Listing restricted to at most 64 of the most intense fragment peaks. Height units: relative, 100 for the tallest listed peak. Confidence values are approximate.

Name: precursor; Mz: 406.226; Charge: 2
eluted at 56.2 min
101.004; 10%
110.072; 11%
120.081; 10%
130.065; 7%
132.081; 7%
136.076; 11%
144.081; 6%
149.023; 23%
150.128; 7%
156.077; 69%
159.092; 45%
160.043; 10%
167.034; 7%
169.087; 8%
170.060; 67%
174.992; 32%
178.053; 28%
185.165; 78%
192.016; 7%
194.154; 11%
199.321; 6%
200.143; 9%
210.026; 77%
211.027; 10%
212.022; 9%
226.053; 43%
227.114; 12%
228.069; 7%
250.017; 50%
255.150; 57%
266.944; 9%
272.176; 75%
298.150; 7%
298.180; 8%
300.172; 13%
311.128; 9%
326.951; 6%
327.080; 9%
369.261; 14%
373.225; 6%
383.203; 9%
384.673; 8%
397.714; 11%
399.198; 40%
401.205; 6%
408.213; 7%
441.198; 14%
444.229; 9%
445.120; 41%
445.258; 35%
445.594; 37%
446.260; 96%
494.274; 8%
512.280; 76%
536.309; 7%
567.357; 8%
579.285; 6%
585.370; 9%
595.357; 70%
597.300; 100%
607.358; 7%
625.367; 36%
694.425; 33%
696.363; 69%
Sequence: WILTAAH (toss-up) or WLLTAAH (toss-up)
Mass alone cannot separate the I and L versions.
Assignments for the leading candidate: H immonium at 110.072, y1 at 156.077, W immonium at 159.092, y2 at 227.114, a2 at 272.176, y3 at 298.150, b2 at 300.172, parent-NH3++ at 397.714, y4 at 399.198, y5-H2O at 494.274, y5 at 512.280, y6-H2O at 607.358, y6 at 625.367

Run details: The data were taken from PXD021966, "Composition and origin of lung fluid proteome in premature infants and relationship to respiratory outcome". Source organism: Homo sapiens. Conditions of this sample: material: tracheal aspirate; clinical group: intubated premature infant with lung injury. Protein cleavage by trypsin. The mass spectrometer used was Q Exactive, with HCD as the fragmentation method.